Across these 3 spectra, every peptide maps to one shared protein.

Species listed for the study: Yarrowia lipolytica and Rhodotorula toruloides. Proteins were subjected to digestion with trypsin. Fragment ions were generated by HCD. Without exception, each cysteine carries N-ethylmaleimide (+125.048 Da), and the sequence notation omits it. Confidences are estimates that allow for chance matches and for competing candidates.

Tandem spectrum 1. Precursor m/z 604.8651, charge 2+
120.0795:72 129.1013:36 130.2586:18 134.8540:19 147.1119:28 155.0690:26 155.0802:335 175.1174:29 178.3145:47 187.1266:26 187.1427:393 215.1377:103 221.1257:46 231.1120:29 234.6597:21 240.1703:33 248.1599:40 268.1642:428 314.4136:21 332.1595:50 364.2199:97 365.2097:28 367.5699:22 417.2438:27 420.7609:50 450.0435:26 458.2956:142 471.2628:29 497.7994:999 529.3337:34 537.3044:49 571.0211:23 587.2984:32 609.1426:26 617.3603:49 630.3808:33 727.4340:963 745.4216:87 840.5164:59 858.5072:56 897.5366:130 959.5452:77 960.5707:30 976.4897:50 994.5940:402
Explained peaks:
129.1013 → y1-H2O
147.1119 → y1
155.0802 → int. PG
187.1427 → a2
215.1377 → b2
248.1599 → y2
268.1642 → int. IPG
364.2199 → y7²⁺
420.7609 → y8²⁺
458.2956 → y4
497.7994 → y10²⁺
529.3337 → y5
537.3044 → int. PGLPTA
630.3808 → y6
727.4340 → y7
840.5164 → y8
897.5366 → y9
994.5940 → y10
Top candidate: TIPGLPTAPLTK 0.99
Looks chimeric with: FTTLQSLEIR [z=2] - y1 175.1174, y3 417.2438, y5 617.3603, y6 745.4216, y7 858.5072, y8 959.5452

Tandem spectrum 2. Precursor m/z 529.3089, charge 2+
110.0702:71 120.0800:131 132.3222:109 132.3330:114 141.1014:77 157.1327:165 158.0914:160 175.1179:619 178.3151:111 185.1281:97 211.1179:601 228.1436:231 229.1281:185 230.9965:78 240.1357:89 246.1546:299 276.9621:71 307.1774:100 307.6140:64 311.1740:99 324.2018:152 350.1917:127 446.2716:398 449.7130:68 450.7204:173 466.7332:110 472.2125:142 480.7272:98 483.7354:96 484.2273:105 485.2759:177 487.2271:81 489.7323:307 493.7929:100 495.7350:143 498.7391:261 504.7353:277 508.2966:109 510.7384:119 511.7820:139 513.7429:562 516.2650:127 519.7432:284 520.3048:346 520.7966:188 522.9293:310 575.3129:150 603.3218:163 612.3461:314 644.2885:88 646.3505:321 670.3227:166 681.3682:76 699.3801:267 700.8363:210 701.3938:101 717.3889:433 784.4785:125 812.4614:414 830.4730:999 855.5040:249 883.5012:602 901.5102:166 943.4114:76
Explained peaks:
157.1327 → int. LA-CO
158.0914 → y1-NH3
175.1179 → y1
185.1281 → int. LA
211.1179 → b2-NH3
228.1436 → b2
229.1281 → y2-NH3
246.1546 → y2
324.2018 → b3-NH3
350.1917 → b7²⁺
446.2716 → y4
485.2759 → y9-NH3²⁺
493.7929 → y9²⁺
520.3048 → p-H2O²⁺
520.7966 → p-NH3²⁺
575.3129 → y5
612.3461 → b6
646.3505 → y6
681.3682 → b7-H2O
699.3801 → b7
717.3889 → y7
812.4614 → b8
830.4730 → y8
855.5040 → a9
883.5012 → b9
Top candidate: ARLAAESLAR 0.99

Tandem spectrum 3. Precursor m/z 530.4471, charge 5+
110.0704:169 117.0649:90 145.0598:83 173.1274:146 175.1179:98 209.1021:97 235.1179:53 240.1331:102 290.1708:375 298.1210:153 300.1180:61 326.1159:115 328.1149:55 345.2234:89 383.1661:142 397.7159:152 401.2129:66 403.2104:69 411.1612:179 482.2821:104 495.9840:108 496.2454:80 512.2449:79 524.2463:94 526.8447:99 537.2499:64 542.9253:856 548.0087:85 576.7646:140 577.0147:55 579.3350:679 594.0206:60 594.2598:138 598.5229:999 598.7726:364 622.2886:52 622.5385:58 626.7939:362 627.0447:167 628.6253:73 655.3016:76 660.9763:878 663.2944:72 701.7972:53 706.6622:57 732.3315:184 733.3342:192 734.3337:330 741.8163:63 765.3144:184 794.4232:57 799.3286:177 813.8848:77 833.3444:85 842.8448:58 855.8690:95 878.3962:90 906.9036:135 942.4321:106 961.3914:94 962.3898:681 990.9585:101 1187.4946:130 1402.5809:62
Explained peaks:
110.0704 → immonium H
117.0649 → a2
145.0598 → b2
175.1179 → y1
209.1021 → int. AH
235.1179 → int. HP
240.1331 → b3-H2O
290.1708 → y5²⁺
345.2234 → y3
397.7159 → y7²⁺
411.1612 → int. SDAH
482.2821 → y4
526.8447 → p-H2O⁵⁺
542.9253 → y14³⁺
579.3350 → y5
628.6253 → y17³⁺
655.3016 → b13²⁺
660.9763 → y18³⁺
706.6622 → y19³⁺
794.4232 → y7
813.8848 → y14²⁺
942.4321 → y17²⁺
990.9585 → y18²⁺
Top candidate: GSLSDAHPAADMRDDSLDSQPHVAR 0.99

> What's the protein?
BY PROTMAP: gi|342319280|gb|EGU11229.1| Serine/arginine repetitive matrix protein 2 [Rhodotorula glutinis ATCC 204091] (FGENESH: predicted gene_1.830, A0A0K3C5K5, Rhodotorula toruloides).

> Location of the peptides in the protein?
GSLSDAHPAADMRDDSLDSQPHVAR (162-186), TIPGLPTAPLTK (252-263), ARLAAESLAR (300-309).

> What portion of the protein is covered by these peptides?
Covered residues: 47/350 (13%).